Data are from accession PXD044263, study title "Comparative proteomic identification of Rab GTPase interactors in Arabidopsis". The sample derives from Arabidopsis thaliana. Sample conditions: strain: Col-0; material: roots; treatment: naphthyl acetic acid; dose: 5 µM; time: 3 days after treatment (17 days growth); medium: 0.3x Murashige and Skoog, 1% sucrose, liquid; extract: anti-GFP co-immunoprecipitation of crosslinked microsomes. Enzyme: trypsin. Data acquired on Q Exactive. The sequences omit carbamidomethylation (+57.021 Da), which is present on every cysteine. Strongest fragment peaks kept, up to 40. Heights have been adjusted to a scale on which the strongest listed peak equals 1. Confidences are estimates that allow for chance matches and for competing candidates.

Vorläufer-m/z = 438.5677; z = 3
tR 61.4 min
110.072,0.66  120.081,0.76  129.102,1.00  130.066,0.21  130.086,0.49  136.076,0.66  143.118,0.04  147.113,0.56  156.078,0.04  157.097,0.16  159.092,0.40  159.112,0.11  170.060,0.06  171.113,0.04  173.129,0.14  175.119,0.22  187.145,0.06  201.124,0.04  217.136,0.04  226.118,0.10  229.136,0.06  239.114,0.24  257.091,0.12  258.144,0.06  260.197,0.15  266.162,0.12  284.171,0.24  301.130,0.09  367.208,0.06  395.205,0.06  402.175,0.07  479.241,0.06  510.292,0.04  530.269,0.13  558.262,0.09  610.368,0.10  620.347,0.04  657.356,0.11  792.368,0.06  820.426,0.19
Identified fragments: 129.102 -> a2, 120.081 -> immonium F, 110.072 -> immonium H, 136.076 -> immonium Y, 147.113 -> y1, 130.086 -> y1-NH3, 239.114 -> internal TH, 820.426 -> y6, 157.097 -> b2, 260.197 -> y2, 173.129 -> internal VT-CO, 657.356 -> y5, 301.130 -> internal HY, 402.175 -> internal THY, 479.241 -> y7++, 258.144 -> internal GVT, 395.205 -> internal GVTH, 510.292 -> y4, 201.124 -> internal VT
Plausible peptides:
* VGVTHYFSYLK (prob. 99%)
Chemical formula: C64H92N14O16 | Theoretical neutral mass: 1312.6816 Da | Share of listed intensity explained: 70% | Bonds covered: 7 of 10 | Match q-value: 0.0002 | Measured neutral mass: 1312.681 Da | Order not shown by the fragments: V1-G2, V3-T4, S8-Y9